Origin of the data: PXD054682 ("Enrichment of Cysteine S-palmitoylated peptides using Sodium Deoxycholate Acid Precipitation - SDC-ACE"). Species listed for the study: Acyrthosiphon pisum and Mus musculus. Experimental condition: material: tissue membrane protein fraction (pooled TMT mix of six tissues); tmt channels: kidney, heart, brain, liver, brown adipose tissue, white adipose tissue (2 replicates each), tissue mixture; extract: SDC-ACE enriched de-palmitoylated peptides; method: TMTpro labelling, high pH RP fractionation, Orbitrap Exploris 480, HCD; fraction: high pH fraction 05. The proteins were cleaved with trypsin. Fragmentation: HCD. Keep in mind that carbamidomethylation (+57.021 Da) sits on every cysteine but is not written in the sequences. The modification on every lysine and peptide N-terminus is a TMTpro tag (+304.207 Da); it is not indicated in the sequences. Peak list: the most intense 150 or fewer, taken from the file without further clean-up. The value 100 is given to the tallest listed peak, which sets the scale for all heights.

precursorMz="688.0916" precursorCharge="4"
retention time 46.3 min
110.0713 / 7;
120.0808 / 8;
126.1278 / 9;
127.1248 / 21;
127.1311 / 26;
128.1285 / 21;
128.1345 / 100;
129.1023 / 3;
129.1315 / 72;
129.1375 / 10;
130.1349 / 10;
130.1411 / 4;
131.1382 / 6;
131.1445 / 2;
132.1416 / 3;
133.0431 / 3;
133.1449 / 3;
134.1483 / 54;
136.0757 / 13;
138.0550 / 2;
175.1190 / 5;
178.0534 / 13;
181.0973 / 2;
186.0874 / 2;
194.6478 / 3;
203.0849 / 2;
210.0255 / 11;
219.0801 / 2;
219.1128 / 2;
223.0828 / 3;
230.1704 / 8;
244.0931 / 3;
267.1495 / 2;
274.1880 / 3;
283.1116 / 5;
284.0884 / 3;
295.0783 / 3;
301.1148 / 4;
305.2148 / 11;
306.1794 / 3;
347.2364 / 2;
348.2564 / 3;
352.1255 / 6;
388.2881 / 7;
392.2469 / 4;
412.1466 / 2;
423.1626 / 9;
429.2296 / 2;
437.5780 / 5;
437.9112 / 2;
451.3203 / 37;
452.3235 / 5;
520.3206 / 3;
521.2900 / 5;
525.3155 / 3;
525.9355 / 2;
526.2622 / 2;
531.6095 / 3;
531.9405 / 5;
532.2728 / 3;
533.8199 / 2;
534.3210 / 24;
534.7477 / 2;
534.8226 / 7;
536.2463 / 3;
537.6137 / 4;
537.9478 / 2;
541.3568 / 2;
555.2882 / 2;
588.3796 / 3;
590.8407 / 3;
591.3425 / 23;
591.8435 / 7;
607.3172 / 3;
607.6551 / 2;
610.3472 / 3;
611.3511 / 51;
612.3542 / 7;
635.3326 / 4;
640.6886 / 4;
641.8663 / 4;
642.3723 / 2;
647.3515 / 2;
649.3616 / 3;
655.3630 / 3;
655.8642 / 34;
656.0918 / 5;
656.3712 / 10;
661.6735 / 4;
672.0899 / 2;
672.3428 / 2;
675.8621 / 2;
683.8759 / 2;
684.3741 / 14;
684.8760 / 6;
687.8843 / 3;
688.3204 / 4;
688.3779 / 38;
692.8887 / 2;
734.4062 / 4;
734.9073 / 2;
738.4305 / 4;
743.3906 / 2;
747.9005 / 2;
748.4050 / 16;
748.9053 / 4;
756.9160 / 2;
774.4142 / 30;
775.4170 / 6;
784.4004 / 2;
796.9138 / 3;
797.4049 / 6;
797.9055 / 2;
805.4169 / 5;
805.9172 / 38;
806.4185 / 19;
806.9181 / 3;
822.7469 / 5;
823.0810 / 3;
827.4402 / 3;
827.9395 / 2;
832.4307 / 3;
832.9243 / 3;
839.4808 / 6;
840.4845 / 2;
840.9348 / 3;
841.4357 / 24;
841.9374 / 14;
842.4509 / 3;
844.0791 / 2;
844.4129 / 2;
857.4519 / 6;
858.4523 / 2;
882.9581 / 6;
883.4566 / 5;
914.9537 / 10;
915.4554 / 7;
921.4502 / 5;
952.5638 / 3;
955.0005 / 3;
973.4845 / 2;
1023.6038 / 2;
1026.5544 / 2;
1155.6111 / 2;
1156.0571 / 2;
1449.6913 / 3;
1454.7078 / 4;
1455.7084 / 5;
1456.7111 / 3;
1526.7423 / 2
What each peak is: 451.3203 -> y1 +K, 611.3511 -> y2 +C, 306.1794 -> y2++, 774.4142 -> y3 +Y, 921.4502 -> y4 +M(ox), 534.7477 -> y5++ +M(ox), 392.2469 -> b1 +S, 521.2900 -> b2 +E, 635.3326 -> b3 +N, 534.3210 -> b4++ +K, 591.3425 -> b5++ +N, 655.8642 -> b6++ +E, 684.3741 -> b7++ +G, 748.4050 -> b8++ +Q, 805.9172 -> b9++ +D, 841.4357 -> b10++ +A, 914.9537 -> b11++ +M(ox), 857.4519 -> y4-CH4SO, 525.3155 -> b4-H2O++, 647.3515 -> b6-NH3++, 675.8621 -> b7-NH3++, 796.9138 -> b9-H2O++, 797.4049 -> b9-NH3++, 832.4307 -> b10-H2O++, 672.0899 -> parent-CH4SO++++, 186.0874 -> internal GQ, 219.0801 -> internal AM(ox), 244.0931 -> internal EN, 295.0783 -> internal M(ox)M(ox), 301.1148 -> internal NEG, 133.0431 -> imm(C(cam)), 136.0757 -> imm(Y), 305.2148 -> intact tag, 126.1278 -> tag reporter, 127.1248 -> tag reporter, 127.1311 -> tag reporter, 128.1285 -> tag reporter, 128.1345 -> tag reporter, 129.1315 -> tag reporter, 129.1375 -> tag reporter, 130.1349 -> tag reporter, 130.1411 -> tag reporter, 131.1382 -> tag reporter, 131.1445 -> tag reporter, 132.1416 -> tag reporter, 133.1449 -> tag reporter, 134.1483 -> tag reporter, 452.3235 -> y1 13C, 534.8226 -> b4++ 13C, 591.8435 -> b5++ 13C, 612.3542 -> y2 13C, 656.3712 -> b6++ 13C, 672.3428 -> parent-CH4SO++++ 13C, 684.8760 -> b7++ 13C, 748.9053 -> b8++ 13C, 775.4170 -> y3 13C, 797.9055 -> b9-NH3++ 13C, 806.4185 -> b9++ 13C, 806.9181 -> b9++ 13C2, 841.9374 -> b10++ 13C, 858.4523 -> y4-CH4SO 13C, 915.4554 -> b11++ 13C
Candidates, best first:
#1 SENKNEGQDAM(ox)M(ox)YCK	99%
Chemical formula: C95[13C]21H188N24[15N]6O39S3
Monoisotopic mass: 2748.3339 Da
Mass error: +1.2 ppm
Share of listed intensity explained: 71%
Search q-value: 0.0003
Protein: Neuroplastin (Nptn, P97300)
Organism: Mus musculus
Residues whose order the peaks leave open: none